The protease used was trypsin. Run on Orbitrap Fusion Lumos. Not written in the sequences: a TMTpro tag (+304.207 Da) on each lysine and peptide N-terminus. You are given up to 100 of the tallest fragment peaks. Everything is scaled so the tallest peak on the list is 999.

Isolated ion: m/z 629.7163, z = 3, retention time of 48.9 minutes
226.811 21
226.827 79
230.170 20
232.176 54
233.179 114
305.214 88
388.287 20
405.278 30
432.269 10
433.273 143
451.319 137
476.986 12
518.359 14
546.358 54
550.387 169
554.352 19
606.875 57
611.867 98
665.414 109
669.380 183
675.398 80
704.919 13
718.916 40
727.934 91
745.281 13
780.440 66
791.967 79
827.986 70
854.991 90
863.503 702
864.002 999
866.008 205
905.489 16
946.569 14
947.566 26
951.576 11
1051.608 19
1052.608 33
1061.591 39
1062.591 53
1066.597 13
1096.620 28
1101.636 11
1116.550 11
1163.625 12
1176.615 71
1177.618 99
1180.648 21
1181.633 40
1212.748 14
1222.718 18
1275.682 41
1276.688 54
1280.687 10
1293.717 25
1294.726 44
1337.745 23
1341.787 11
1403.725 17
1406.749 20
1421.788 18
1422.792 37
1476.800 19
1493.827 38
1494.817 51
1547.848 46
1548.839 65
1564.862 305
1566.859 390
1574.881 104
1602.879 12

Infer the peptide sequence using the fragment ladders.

Precursor neutral mass is 1886.127 Da (m/z 629.7163, charge state 3+).

y fragments, read from the C-terminus, starting with one water and one proton (19.018):
y1 451.319: +432.301 = K(+304.21)
y2 550.387: +99.068 = V
y3 665.414: +115.027 = D
y4 780.440: +115.026 = D
y5 1212.748: +432.308 = K(+304.21)
y6 1341.787: +129.039 = E
Gap between the last y ion and the whole peptide (MH+): 545.35 = a gap that may be L/I + Q, after taking off the terminal +304.21 (this step gives no order)

The b ions, taken from the N-terminus, build up from a proton (1.007):
b1 433.273: +432.266 = Q with the terminal +304.21
b2 546.358: +113.085 = L/I
b3 675.398: +129.040 = E
b5 1222.718: +547.320 = a gap that may be D + K(+304.21) (this step gives no order)
b6 1337.745: +115.027 = D
From the final b ion to the full peptide (MH+, water subtracted): 531.38 = a gap that may be K(+304.21) + V (this step gives no order)

The peptide in the match is QLEKDDVK, at 1886.129 Da by calculation. Caveat: nothing in these steps tells L from I.

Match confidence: 0.99
Peak annotations: 305.214 is cleaved tag, 405.278 is a1, 433.273 is b1, 451.319 is y1, 518.359 is a2, 546.358 is b2, 550.387 is y2, 554.352 is b4++, 606.875 is y5++, 611.867 is b5++, 665.414 is y3, 669.380 is b6++, 675.398 is b3, 718.916 is b7++, 727.934 is y7++, 780.440 is y4, 1212.748 is y5, 1222.718 is b5, 1337.745 is b6, 1341.787 is y6